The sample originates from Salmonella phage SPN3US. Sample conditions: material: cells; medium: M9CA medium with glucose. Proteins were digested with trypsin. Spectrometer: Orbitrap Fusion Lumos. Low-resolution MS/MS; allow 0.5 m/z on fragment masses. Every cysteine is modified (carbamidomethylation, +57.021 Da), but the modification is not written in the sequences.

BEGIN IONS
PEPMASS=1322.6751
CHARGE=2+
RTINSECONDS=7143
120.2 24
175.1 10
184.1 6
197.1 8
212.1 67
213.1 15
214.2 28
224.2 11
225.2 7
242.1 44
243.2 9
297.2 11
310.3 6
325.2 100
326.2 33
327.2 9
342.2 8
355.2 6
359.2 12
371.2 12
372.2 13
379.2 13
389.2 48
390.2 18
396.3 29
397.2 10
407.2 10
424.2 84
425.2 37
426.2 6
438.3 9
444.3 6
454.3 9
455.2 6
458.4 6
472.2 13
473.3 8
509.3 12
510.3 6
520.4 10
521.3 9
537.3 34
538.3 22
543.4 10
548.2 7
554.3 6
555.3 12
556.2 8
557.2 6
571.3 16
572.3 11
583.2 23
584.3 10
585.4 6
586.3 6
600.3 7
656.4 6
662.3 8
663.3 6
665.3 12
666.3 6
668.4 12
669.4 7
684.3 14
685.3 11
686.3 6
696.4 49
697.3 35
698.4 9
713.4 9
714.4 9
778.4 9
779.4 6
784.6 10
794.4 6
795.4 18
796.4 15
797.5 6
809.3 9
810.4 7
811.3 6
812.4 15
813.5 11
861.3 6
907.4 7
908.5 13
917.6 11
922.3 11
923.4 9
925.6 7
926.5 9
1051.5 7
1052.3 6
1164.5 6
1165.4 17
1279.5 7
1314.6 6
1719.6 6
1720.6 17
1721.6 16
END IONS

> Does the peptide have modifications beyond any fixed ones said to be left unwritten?
Modifications to report: none.

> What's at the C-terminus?
R (arginine).

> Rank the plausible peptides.
QLFPNLVIPDLDDIELFNCNVR - 99%

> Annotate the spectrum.
mz,ion
175.1,y1 +R
548.2,y4 +CNV
662.3,y5 +N
809.3,y6 +F
922.3,y7 +L
1051.5,y8 +E
1164.5,y9 +I
1279.5,y10 +D
1719.6,y14
242.1,b2 +QL
389.2,b3 +F
600.3,b5 +PN
713.4,b6 +L
812.4,b7 +V
925.6,b8 +I
224.2,b2-H2O
372.2,b3-NH3
583.2,b5-NH3
696.4,b6-NH3
794.4,b7-H2O
795.4,b7-NH3
907.4,b8-H2O
908.5,b8-NH3
214.2,a2
458.4,a4
784.6,a7
371.2,b3-H2O or y3-NH3
120.2,Imm-F
584.3,b5-NH3 iso1
1052.3,y8 iso1

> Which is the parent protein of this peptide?
Uncharacterized protein (SPN3US_0004, G5DE97), residues 95 to 116.

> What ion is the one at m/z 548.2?
The ion y4 gives the peak at m/z 548.2; it corresponds to the last 4 residues (CNVR), charge 1+.

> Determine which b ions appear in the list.
b2, b3, b5, b6, b7 and b8.

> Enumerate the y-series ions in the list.
y1, y4, y5, y6, y7, y8, y9, y10 and y14.